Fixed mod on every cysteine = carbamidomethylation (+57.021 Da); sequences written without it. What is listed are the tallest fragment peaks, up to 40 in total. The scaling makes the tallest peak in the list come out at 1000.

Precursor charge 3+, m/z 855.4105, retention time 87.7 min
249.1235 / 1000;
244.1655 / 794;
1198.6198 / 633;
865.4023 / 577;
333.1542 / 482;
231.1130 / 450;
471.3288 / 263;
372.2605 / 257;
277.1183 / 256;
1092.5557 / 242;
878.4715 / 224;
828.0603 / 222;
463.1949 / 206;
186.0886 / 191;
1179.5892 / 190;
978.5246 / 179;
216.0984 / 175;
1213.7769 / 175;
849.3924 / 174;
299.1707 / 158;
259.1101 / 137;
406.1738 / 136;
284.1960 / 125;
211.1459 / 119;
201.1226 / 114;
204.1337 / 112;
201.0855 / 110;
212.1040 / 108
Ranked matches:
* EFFGQLLSSQM(ox)TSDVYEDVKPK: fairly confident
Chemical formula: C114H174N26O39S | Monoisotopic mass: 2563.2152 Da | Share of listed intensity explained: 66% | Bond coverage: 7 of 21 | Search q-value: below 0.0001 | Source protein: Uncharacterized protein (PANT1444_LOCUS4336, A0A7S0E676) | Organism: Phaeocystis antarctica | Measured neutral mass: 2563.210 Da
Peak labels: int. GQ at 186.0886, int. LS at 201.1226, int. SQ at 216.0984, y2 at 244.1655, a2 at 249.1235, b2-H2O at 259.1101, b2 at 277.1183, int. GQL at 299.1707, int. FGQ at 333.1542, y3 at 372.2605, b3-H2O at 406.1738, b4-H2O at 463.1949, y4 at 471.3288, y15++ at 865.4023, y9 at 1092.5557, y10 at 1179.5892

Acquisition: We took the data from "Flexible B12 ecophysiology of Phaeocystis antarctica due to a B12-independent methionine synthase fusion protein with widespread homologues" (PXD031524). Species sampled: Phaeocystis antarctica. Digestion protease: trypsin. Measured on Q Exactive.